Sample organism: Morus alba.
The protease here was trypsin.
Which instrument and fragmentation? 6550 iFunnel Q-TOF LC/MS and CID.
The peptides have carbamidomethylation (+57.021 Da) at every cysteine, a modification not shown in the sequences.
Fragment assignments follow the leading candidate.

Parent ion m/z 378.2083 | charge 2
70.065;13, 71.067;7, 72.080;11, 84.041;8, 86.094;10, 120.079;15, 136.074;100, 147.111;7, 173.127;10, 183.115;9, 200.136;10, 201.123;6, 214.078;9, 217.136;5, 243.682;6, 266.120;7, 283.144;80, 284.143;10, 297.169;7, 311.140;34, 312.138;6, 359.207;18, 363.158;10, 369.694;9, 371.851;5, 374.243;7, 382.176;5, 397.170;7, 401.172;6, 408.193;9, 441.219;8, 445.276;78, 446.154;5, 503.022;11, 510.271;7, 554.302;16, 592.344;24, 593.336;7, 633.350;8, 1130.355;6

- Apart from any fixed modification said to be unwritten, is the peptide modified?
  No, none to report.

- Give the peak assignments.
  y1+: 147.111
y4+: 374.243
y5+: 445.276
y6+: 592.344
b2+: 311.140
b3+: 382.176
y2-NH3+: 201.123
a2+: 283.144
parent-NH3++: 369.694
immonium V: 72.080
immonium F: 120.079
immonium Y: 136.074

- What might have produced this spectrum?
  YFAGVAK [0.90]

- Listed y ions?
  y1, y4, y5 and y6.